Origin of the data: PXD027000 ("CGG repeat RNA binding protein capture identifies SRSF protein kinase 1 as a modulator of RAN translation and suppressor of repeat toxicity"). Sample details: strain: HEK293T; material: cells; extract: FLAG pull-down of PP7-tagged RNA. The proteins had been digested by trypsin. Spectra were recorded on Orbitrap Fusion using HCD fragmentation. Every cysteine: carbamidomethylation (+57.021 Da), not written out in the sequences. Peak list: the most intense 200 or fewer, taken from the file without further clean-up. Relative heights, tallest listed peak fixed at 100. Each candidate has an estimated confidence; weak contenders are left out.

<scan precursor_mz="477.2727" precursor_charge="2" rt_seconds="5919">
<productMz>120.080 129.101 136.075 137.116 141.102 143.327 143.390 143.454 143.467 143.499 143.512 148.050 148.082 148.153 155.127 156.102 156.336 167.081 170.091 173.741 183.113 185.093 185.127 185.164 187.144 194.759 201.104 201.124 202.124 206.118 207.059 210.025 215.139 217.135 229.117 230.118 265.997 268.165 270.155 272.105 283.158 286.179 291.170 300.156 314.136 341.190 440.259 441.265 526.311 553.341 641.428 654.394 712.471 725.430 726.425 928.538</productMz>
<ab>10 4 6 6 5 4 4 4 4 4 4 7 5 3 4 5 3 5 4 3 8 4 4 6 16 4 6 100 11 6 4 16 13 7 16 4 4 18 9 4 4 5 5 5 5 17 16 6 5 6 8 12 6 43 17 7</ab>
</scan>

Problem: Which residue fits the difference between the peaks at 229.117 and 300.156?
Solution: Taking the difference yields 71.039, in agreement with alanine (A), residue mass 71.037.

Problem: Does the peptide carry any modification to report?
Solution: Yes; a heavy SILAC label on K9.

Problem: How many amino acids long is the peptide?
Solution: Length: 9 residues.

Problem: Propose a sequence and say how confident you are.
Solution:
  DIATIVADK[+8.0142]	0.99

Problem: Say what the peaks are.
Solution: 137.116 [y1-H2O] | 155.127 [y1] | 185.127 [internal IA] | 187.144 [internal TI-CO] | 201.124 [a2] | 215.139 [internal TI] | 229.117 [b2] | 268.165 [internal IAT-H2O] | 270.155 [y2] | 286.179 [internal IAT] | 300.156 [b3] | 341.190 [y3] | 440.259 [y4] | 441.265 [y4 M+1] | 553.341 [y5] | 654.394 [y6] | 725.430 [y7]

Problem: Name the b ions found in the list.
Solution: b2 and b3.